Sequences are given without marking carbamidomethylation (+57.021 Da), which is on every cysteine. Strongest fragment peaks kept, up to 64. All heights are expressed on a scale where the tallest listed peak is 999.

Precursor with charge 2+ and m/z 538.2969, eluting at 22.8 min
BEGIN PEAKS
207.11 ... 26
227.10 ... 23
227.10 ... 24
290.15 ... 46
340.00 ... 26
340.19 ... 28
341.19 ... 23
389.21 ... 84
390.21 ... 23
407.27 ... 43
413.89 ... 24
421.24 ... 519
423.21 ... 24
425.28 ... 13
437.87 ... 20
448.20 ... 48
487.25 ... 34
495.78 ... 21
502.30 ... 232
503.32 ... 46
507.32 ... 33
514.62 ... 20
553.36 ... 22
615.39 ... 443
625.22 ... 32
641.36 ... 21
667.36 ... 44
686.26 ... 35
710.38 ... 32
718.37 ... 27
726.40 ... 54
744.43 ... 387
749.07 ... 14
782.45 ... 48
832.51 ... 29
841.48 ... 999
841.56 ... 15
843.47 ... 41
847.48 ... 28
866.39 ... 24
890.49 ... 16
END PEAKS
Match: SFPEILVDR (very high, 99%)
Mods: none | Molecular formula: C49H78N12O15 | Calculated monoisotopic mass: 1074.5710 Da | Precursor mass error: +7.7 ppm | Measured neutral mass: 1074.579 Da | Order not fixed by the main ion series: S1-F2, D8-R9
Identified fragments: y2 = 290.15, y3 = 389.21, y4 = 502.30, y5 = 615.39, y6 = 744.43, y7 = 841.48, y7 2+ = 421.24, a2 = 207.11, internal-PE = 227.10

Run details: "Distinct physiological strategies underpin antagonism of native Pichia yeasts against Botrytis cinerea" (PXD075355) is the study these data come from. Species in the dataset: Pichia kudriavzevii and Pichia kluyveri. Conditions of this sample: material: cells from culture; treatment: mono-culture. For digestion, trypsin was used. Spectra were acquired on timsTOF Pro.